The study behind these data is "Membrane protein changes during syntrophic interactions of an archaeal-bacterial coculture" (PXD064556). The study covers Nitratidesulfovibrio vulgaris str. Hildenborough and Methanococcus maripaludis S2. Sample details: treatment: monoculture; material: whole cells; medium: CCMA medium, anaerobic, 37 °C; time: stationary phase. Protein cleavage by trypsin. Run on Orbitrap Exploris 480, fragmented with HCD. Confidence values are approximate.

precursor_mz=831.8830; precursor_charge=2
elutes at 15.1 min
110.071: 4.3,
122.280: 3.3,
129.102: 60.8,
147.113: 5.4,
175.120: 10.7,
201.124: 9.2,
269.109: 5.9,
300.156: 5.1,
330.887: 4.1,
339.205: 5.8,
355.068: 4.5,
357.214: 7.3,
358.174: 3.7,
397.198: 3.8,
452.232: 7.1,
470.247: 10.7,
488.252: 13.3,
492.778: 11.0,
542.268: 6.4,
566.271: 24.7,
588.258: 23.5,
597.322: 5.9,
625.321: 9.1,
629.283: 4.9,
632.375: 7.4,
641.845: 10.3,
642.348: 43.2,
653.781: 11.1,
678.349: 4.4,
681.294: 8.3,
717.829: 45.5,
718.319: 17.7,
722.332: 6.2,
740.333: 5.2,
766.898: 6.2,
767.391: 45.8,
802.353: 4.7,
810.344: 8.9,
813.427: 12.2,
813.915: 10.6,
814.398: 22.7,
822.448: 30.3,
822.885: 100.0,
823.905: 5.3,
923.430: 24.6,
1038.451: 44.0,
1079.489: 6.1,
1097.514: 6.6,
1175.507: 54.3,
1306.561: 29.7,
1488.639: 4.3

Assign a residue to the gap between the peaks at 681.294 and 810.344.
Peak-to-peak difference 129.050; matches glutamate (E), residue mass 129.043.

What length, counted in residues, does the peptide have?
Number of residues: 14.

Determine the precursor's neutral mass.
1661.751 Da, the result of (m/z minus 1.00728) times 2.

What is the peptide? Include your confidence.
EVKMHDLEDNGYGR [secure]

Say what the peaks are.
175.120 y1, 452.232 y4, 566.271 y5, 681.294 y6, 810.344 y7, 923.430 y8, 1038.451 y9, 1175.507 y10, 588.258 y10^2, 1306.561 y11, 653.781 y11^2, 717.829 y12^2, 357.214 b3, 488.252 b4, 625.321 b5, 740.333 b6, 1097.514 b9, 1488.639 b13, 339.205 b3-H2O, 470.247 b4-H2O, 722.332 b6-H2O, 1079.489 b9-H2O, 201.124 a2, 597.322 a5, 822.885 precursor-H2O^2, 269.109 int. MH, 110.071 imm. H

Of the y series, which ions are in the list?
y1, y4, y5, y6, y7, y8, y9, y10, y11 and y12.

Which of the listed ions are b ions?
b3, b4, b5, b6, b9 and b13.

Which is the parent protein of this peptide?
F420-dependent formate dehydrogenase 1 subunit beta (fdhB1, Q6LXQ2, Methanococcus maripaludis), residues 169 to 182.

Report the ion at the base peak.
m/z 822.885 is identified as precursor-H2O^2, representing the whole peptide after loss of water.